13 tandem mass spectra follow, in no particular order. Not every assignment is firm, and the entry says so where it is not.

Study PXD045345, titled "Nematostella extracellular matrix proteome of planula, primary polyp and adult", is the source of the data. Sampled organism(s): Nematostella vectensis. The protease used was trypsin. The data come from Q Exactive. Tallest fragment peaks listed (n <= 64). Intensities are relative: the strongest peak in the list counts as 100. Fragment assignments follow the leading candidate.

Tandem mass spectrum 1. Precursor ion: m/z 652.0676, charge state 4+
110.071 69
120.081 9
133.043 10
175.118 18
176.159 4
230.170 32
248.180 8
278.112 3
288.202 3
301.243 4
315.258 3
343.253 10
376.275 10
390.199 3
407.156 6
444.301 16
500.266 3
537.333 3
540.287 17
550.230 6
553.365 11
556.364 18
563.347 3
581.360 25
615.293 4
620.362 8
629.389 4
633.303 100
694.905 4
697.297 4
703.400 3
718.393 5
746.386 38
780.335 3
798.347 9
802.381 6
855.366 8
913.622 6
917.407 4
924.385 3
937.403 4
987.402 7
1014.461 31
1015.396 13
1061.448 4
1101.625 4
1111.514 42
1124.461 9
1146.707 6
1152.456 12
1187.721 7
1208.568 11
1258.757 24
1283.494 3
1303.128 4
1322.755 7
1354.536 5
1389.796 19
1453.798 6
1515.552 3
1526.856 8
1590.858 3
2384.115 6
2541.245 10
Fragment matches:
  376.275 y1 +K(+229.16)
  620.362 y3 +PM(+15.99)
  390.199 b1 +(+229.16)-C(+57.02)
  550.230 b2 +C(+57.02)
  697.297 b3 +F
  798.347 b4 +T
  855.366 b5 +G
  1015.396 b6 +C(+57.02)
  1152.456 b7 +H
  1283.494 b8 +M
  1354.536 b9 +A
  556.364 y3-CH4SO
  913.622 y4-CH4SO
  718.393 y8-NH3²⁺
  780.335 b4-H2O
  987.402 a6
  1124.461 a7
  110.071 imm H
  120.081 imm F
  133.043 imm C(cam)
  230.170 intact tag
Proposed sequence: (+229.16)-C(+57.02)C(+57.02)FTGC(+57.02)HMAC(+57.02)LK(+229.16)PM(+15.99)K(+229.16) isolated at M+1
Conf.: leaning, 75%
Could also be: (+229.16)-C(+57.02)C(+57.02)FTGC(+57.02)HMAC(+57.02)LK(+229.16)P(+15.99)MK(+229.16) isolated at M+1 - doubtful, 15%

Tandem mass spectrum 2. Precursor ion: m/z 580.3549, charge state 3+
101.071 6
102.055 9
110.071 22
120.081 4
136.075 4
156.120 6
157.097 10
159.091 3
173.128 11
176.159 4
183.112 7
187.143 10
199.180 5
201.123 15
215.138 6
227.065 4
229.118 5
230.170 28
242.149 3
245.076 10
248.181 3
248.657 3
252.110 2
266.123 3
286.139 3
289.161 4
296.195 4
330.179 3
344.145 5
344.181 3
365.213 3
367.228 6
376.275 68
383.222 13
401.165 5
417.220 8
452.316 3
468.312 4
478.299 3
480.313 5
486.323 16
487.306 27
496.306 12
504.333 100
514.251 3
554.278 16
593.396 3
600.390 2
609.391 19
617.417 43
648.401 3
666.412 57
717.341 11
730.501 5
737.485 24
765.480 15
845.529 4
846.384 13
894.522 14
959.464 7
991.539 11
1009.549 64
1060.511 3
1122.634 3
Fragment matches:
  376.275 y1 +K(+229.16)
  504.333 y2 +Q
  617.417 y3 +L
  730.501 y4 +L
  845.529 y5 +D
  383.222 b1 +(+229.16)-H(+15.99)
  496.306 b2 +L
  248.657 b2²⁺
  609.391 b3 +L
  666.412 b4 +G
  765.480 b5 +V
  894.522 b6 +E
  1009.549 b7 +D
  1122.634 b8 +L
  486.323 y2-H2O
  487.306 y2-NH3
  600.390 y3-NH3
  478.299 b2-H2O
  296.195 b3-H2O²⁺
  648.401 b4-H2O
  991.539 b7-H2O
  468.312 a2
  737.485 a5
  157.097 internal-GV
  201.123 internal-VE-CO
  227.065 internal-ED-H2O
  229.118 internal-VE
  242.149 internal-LQ
  245.076 internal-ED
  286.139 internal-GVE
  344.145 internal-VED
  401.165 internal-GVED
  101.071 imm Q
  102.055 imm E
  110.071 imm H
  230.170 intact tag
Proposed sequence: (+229.16)-H(+15.99)LLGVEDLLQK(+229.16)
Conf.: leaning, 75%
Could also be: other - doubtful, 25%

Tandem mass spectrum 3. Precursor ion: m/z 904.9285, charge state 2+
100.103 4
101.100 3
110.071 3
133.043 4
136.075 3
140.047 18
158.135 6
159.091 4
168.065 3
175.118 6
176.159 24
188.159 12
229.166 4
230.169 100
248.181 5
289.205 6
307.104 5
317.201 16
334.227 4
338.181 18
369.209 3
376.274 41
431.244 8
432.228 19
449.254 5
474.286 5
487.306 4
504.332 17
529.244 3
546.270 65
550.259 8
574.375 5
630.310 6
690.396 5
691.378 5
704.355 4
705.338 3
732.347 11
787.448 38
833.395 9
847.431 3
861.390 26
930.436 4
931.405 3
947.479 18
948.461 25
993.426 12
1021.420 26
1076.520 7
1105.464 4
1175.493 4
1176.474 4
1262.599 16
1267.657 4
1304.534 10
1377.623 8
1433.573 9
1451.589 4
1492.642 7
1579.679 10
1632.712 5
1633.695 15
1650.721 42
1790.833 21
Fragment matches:
  376.274 y1 +K(+229.16)
  504.332 y2 +Q
  690.396 y4 +GE
  787.448 y5 +P
  947.479 y6 +C(+57.02)
  1076.520 y7 +E
  1262.599 y8 +W
  1377.623 y9 +D
  317.201 b1 +(+229.16)-S
  431.244 b2 +N
  546.270 b3 +D
  732.347 b4 +W
  861.390 b5 +E
  1021.420 b6 +C(+57.02)
  1175.493 b8 +PG
  1304.534 b9 +E
  487.306 y2-NH3
  529.244 b3-NH3
  289.205 a1
  704.355 a4
  833.395 a5
  993.426 a6
  133.043 imm C(cam)
  159.091 imm W
  230.169 intact tag
Proposed sequence: (+229.16)-SNDWEC(+57.02)PGEQK(+229.16) isolated at M+1
Conf.: fairly confident, 90%

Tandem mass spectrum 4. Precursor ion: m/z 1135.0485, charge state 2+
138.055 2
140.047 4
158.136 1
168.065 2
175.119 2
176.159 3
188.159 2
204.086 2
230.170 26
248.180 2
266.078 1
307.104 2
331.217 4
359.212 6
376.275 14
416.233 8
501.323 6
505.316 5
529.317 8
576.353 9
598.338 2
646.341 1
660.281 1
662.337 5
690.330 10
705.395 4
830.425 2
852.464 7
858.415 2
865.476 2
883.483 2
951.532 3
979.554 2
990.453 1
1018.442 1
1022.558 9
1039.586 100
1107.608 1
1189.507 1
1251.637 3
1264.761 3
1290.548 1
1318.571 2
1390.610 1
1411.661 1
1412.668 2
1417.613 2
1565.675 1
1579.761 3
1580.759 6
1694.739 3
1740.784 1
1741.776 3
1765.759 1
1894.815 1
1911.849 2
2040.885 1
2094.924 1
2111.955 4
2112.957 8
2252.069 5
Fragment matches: no ion series assigned
Proposed sequence: no confident match

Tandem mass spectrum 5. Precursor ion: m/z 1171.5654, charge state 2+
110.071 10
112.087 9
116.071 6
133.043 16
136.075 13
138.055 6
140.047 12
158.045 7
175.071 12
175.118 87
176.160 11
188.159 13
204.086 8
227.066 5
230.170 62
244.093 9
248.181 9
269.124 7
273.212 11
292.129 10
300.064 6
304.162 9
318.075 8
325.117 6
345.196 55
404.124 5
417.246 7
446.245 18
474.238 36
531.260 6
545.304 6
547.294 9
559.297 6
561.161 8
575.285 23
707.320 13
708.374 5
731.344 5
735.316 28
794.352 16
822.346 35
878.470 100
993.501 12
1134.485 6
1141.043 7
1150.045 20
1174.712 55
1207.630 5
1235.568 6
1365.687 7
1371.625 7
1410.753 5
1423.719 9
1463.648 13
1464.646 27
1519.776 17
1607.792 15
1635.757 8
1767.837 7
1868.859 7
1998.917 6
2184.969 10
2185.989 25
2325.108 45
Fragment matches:
  175.118 y1 +R
  304.162 y2 +E
  417.246 y3 +L
  545.304 y4 +Q
  708.374 y5 +Y
  878.470 y7 +GI
  993.501 y8 +D
  1207.630 y10 +TI
  1365.687 y12 +GT
  1519.776 y14 +PG
  345.196 b1 +(+229.16)-D
  474.238 b2 +E
  575.285 b3 +T
  735.316 b4 +C(+57.02)
  822.346 b5 +S
  1134.485 b9
  1463.648 b12 +TID
  446.245 a2
  547.294 a3
  707.320 a4
  794.352 a5
  292.129 internal-YQ
  112.087 imm R-NH3
  133.043 imm C(cam)
  136.075 imm Y
  230.170 intact tag
  1464.646 b12+i
Proposed sequence: (+229.16)-DETC(+57.02)SPGGTTIDGIYQLER isolated at M+1
Conf.: confident, 99%

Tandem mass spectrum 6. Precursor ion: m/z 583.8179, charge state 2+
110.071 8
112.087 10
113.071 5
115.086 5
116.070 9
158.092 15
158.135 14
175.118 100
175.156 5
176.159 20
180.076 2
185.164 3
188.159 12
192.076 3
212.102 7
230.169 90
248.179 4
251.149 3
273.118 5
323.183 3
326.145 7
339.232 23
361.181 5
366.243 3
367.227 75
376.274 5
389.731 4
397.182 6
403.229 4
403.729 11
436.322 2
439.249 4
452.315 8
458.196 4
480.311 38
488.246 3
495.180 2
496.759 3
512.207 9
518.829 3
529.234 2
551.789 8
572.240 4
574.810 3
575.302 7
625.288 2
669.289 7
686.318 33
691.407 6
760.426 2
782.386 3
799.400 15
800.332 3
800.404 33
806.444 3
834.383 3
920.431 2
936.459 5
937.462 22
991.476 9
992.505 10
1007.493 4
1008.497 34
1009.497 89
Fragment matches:
  175.118 y1 +R
  361.181 y3 +AD
  686.318 y6 +PNN
  799.400 y7 +L
  367.227 b1 +(+229.16)-H
  480.311 b2 +L
  691.407 b4 +PN
  403.229 b5²⁺ +N
  158.092 y1-NH3
  273.118 y2-NH3
  458.196 y4-NH3
  572.240 y5-NH3
  669.289 y6-NH3
  339.232 a1
  452.315 a2
  212.102 internal-PN
  326.145 internal-PNN
  397.182 internal-PNNA
  512.207 internal-PNNAD
  110.071 imm H
  112.087 imm R-NH3
  230.169 intact tag
  403.729 b5²⁺+i
  800.404 y7+i
Proposed sequence: (+229.16)-HLPNNADR isolated at M+1
Conf.: confident, 98%

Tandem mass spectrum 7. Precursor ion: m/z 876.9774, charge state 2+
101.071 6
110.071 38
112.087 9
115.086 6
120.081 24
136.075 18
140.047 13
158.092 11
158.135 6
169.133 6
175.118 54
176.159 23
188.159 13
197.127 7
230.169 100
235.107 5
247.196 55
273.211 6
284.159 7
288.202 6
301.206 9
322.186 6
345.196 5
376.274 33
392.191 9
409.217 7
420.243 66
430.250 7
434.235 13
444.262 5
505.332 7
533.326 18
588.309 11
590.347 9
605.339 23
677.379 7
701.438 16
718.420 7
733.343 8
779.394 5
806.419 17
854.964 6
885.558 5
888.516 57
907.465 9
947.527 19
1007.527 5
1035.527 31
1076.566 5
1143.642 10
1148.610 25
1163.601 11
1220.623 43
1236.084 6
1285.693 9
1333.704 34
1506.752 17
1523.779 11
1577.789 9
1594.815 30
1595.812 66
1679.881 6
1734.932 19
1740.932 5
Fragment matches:
  175.118 y1 +R
  322.186 y2 +F
  409.217 y3 +S
  605.339 y5 +PV
  718.420 y6 +L
  947.527 y8 +TQ
  1076.566 y9 +E
  1163.601 y10 +S
  1220.623 y11 +G
  1333.704 y12 +L
  420.243 b1 +(+229.16)-W(+3.99)
  533.326 b2 +L
  590.347 b3 +G
  677.379 b4 +S
  806.419 b5 +E
  907.465 b6 +T
  1035.527 b7 +Q
  1148.610 b8 +L
  158.092 y1-NH3
  392.191 y3-NH3
  588.309 y5-NH3
  505.332 a2
  1007.527 a7
  284.159 internal-PVS
  101.071 imm Q
  112.087 imm R-NH3
  120.081 imm F
  230.169 intact tag
Proposed sequence: (+229.16)-W(+3.99)LGSETQLPVSFR
Conf.: fairly confident, 90%

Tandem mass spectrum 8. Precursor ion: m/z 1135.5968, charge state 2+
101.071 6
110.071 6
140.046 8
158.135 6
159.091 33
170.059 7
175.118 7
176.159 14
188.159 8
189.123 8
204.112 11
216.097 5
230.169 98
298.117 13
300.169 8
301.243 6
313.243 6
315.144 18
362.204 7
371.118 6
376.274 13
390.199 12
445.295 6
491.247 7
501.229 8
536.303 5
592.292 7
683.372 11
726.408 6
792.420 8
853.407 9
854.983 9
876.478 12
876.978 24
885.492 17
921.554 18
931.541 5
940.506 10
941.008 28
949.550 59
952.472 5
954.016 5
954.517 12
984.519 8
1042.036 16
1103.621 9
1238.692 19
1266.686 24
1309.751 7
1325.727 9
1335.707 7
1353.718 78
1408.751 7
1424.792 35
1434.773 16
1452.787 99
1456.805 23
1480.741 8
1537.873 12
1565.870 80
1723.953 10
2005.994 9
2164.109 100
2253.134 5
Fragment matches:
  189.123 y2 +GL
  390.199 b1 +(+229.16)-C(+57.02)
  491.247 b2 +T
  592.292 b3 +T
  949.550 b4 +K(+229.16)
  1103.621 b6 +PG
  1266.686 b7 +Y
  1353.718 b8 +S
  1452.787 b9 +V
  1565.870 b10 +I
  876.478 b11²⁺ +W
  940.506 b12²⁺ +Q
  501.229 y5-H2O
  931.541 b4-H2O
  1335.707 b8-H2O
  1434.773 b9-H2O
  362.204 a1
  921.554 a4
  1238.692 a7
  1325.727 a8
  1424.792 a9
  1537.873 a10
  216.097 internal-QS
  300.169 internal-IW
  315.144 internal-WQ
  101.071 imm Q
  159.091 imm W
  230.169 intact tag
  876.978 b11²⁺+i
Proposed sequence: (+229.16)-C(+57.02)TTK(+229.16)PGYSVIWQSDGL
Conf.: confident, 99%

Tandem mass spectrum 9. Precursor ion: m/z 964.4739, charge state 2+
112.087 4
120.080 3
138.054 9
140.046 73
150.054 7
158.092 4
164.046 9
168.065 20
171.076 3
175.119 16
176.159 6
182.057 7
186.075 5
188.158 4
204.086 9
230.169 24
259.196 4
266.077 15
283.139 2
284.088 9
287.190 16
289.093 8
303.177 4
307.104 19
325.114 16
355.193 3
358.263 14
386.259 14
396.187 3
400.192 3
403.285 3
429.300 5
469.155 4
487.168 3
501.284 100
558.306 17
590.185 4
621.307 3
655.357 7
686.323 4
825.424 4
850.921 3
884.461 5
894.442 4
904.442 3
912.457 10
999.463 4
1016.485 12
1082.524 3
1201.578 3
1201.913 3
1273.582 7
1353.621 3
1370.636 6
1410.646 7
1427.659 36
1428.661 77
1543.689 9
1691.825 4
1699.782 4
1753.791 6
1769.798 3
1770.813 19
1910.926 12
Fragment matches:
  175.119 y1 +R
  303.177 y3 +GA
  621.307 y6 +GFN
  1016.485 y10
  1273.582 y13 +P(+15.99)GS
  1370.636 y14 +P
  1427.659 y15 +G
  287.190 b1 +(+229.16)-G
  386.259 b2 +V
  501.284 b3 +D
  558.306 b4 +G
  655.357 b5 +P
  825.424 b7 +P(+15.99)G
  912.457 b8 +S
  1082.524 b10 +P(+15.99)G
  158.092 y1-NH3
  400.192 y4-NH3
  999.463 y10-NH3
  1353.621 y14-NH3
  894.442 b8-H2O
  259.196 a1
  358.263 a2
  884.461 a8
  171.076 internal-P(+15.99)G
  283.139 internal-GPQ
  396.187 internal-P(+15.99)GPQ
  112.087 imm R-NH3
  120.080 imm F
  230.169 intact tag
Proposed sequence: (+229.16)-GVDGPP(+15.99)GSP(+15.99)GPQGFNGAR
Conf.: leaning, 75%
Could also be: other - doubtful, 25%

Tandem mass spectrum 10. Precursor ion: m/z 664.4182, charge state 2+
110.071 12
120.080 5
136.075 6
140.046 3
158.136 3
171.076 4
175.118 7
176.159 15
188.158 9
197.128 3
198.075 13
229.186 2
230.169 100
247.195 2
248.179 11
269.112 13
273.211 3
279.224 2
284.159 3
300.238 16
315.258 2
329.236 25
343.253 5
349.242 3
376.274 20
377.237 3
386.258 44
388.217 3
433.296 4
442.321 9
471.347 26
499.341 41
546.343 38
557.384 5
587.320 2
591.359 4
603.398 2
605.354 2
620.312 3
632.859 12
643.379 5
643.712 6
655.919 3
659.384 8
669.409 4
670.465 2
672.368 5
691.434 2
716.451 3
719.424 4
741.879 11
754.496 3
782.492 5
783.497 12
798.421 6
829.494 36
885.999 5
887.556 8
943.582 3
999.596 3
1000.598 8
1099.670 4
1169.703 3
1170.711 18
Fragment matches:
  376.274 y1 +K(+229.16)
  433.296 y2 +G
  546.343 y3 +P(+15.99)
  716.451 y5 +GL
  829.494 y6 +P(+15.99)
  999.596 y8 +GI
  329.236 b1 +(+229.16)-V
  386.258 b2 +G
  499.341 b3 +I
  669.409 b5 +P(+15.99)G
  782.492 b6 +L
  471.347 a3
  754.496 a6
  284.159 internal-GIP(+15.99)
  230.169 intact tag
Proposed sequence: (+229.16)-VGIP(+15.99)GLP(+15.99)GK(+229.16)
Conf.: fairly confident, 90%

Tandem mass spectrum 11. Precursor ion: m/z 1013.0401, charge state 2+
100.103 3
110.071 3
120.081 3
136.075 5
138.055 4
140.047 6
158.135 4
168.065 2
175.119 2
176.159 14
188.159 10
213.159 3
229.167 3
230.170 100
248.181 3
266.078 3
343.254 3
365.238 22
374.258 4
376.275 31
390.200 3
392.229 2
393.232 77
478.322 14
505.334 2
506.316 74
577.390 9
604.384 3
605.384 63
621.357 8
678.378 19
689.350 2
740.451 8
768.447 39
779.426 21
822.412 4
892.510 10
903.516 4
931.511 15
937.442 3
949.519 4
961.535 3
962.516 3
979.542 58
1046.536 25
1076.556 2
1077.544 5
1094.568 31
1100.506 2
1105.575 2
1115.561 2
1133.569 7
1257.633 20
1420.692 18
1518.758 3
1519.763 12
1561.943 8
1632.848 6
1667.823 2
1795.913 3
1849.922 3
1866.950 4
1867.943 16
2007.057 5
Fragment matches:
  376.275 y1 +K(+229.16)
  621.357 y3 +NM
  678.378 y4 +G
  779.426 y5 +T
  892.510 y6 +I
  979.542 y7 +S
  1094.568 y8 +N(+0.98)
  1257.633 y9 +Y
  1420.692 y10 +Y
  1519.763 y11 +V
  1632.848 y12 +I
  393.232 b1 +(+229.16)-Y
  506.316 b2 +I
  605.384 b3 +V
  768.447 b4 +Y
  931.511 b5 +Y
  1046.536 b6 +N(+0.98)
  1133.569 b7 +S
  1518.758 b11
  961.535 y7-H2O
  962.516 y7-NH3
  1076.556 y8-H2O
  1077.544 y8-NH3
  1115.561 b7-H2O
  365.238 a1
  478.322 a2
  577.390 a3
  740.451 a4
  903.516 a5
  1105.575 a7
  213.159 internal-IV
  136.075 imm Y
  230.170 intact tag
Proposed sequence: (+229.16)-YIVYYN(+0.98)SITGNMK(+229.16)
Conf.: confident, 99%

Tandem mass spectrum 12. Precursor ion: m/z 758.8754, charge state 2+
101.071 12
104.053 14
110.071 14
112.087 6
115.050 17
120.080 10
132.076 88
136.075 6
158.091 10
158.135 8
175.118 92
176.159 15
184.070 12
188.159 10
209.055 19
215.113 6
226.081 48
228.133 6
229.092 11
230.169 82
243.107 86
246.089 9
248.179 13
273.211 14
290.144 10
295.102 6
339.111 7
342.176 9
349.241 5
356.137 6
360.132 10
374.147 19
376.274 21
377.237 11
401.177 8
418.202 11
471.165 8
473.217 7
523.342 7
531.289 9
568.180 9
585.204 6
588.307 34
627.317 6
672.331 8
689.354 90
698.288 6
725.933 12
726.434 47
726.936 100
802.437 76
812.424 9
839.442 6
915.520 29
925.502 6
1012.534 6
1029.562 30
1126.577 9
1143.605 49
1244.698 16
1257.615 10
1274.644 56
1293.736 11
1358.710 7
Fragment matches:
  175.118 y1 +R
  290.144 y2 +D
  418.202 y3 +Q
  531.289 y4 +L
  588.307 y5 +G
  689.354 y6 +T
  802.437 y7 +I
  915.520 y8 +L
  1029.562 y9 +N
  1143.605 y10 +N
  1274.644 y11 +M
  243.107 b2 +NQ
  374.147 b3 +M
  158.091 y1-NH3
  401.177 y3-NH3
  672.331 y6-NH3
  1012.534 y9-NH3
  1126.577 y10-NH3
  1257.615 y11-NH3
  226.081 b2-NH3
  356.137 b3-H2O
  471.165 b4-NH3
  585.204 b5-NH3
  698.288 b6-NH3
  215.113 a2
  228.133 internal-NL
  229.092 internal-NN
  246.089 internal-MN
  342.176 internal-NNL
  360.132 internal-MNN
  473.217 internal-MNNL
  101.071 imm Q
  104.053 imm M
  112.087 imm R-NH3
Proposed sequence: NQMNNLITGLQDR
Conf.: confident, 99%

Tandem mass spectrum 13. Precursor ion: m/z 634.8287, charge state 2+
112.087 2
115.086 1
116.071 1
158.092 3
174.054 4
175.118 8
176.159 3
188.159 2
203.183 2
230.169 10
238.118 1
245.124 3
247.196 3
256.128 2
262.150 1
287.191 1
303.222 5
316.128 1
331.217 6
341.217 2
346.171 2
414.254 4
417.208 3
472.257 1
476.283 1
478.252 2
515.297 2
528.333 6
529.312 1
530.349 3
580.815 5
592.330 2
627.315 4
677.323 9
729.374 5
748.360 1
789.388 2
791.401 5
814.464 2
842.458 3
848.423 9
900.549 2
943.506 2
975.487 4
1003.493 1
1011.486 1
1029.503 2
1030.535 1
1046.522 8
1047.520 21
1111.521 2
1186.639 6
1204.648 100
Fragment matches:
  175.118 y1 +R
  262.150 y2 +S
  476.283 y4 +LT
  791.401 y6 +PW(+31.99)
  331.217 b1 +(+229.16)-T
  478.252 b2 +M(+15.99)
  158.092 y1-NH3
  245.124 y2-NH3
  346.171 y3-NH3
  677.323 y5-NH3
  414.254 b2-CH4SO
  729.374 b4-CH4SO
  842.458 b5-CH4SO
  943.506 b6-CH4SO
  1030.535 b7-CH4SO
  303.222 a1
  112.087 imm R-NH3
  230.169 intact tag
Proposed sequence: (+229.16)-TM(+15.99)PW(+31.99)LTSR
Conf.: fairly confident, 90%